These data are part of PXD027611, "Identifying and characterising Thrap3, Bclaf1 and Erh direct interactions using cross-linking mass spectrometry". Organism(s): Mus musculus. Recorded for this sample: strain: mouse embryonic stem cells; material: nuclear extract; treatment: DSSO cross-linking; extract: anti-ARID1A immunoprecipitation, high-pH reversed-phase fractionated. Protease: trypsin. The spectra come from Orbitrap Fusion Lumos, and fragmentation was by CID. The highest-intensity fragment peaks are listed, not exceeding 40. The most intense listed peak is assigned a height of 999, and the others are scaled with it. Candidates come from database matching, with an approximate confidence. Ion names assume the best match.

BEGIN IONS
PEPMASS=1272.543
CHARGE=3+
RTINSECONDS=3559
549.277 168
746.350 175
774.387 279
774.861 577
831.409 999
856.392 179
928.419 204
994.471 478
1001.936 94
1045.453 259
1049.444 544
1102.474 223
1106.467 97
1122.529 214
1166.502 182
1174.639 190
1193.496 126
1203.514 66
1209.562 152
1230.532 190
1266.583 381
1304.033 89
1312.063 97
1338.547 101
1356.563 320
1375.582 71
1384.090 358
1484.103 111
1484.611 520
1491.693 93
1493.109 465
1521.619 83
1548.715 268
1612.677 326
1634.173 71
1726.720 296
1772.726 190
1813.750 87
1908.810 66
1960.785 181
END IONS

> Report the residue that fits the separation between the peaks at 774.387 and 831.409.
The gap amounts to 57.022; the matching residue is glycine (G) at residue mass 57.021.

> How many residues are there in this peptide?
It contains 37 residues.

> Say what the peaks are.
549.28 = y5; 746.35 = y14^2; 774.39 = y7; 774.86 = y15^2; 831.41 = y8; 856.39 = y16^2; 928.42 = y18^2; 994.47 = y9; 1001.94 = y19^2; 1045.45 = y20^2; 1049.44 = b11; 1102.47 = y21^2; 1106.47 = b12; 1122.53 = y10; 1166.50 = y22^2; 1193.50 = b13; 1209.56 = y11; 1230.53 = y23^2; 1266.58 = y12; 1304.03 = b26^2; 1312.06 = y24^2; 1338.55 = b14-18; 1356.56 = b14; 1375.58 = y26-17^2; 1384.09 = y26^2; 1484.10 = b29-18^2; 1484.61 = b15; 1491.69 = y14; 1493.11 = b29^2; 1521.62 = b30^2; 1548.72 = y15; 1612.68 = b16; 1634.17 = b32^2; 1726.72 = b17; 1772.73 = b35^2; 1813.75 = b18; 1960.79 = b19

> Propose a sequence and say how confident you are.
[Gln->pyro-Glu]-QPSGGQMHSGVGSYQQNSM[Oxidation]GSYGPQGSQYGPQGGYPR
Confidence in the match: 0.99
Alternative assignments: none in contention

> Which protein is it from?
AT-rich interactive domain-containing protein 1A (Arid1a, A2BH40), residues 776 to 812.

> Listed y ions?
y5, y7, y8, y9, y10, y11, y12, y14, y15, y16, y18, y19, y20, y21, y22, y23, y24 and y26.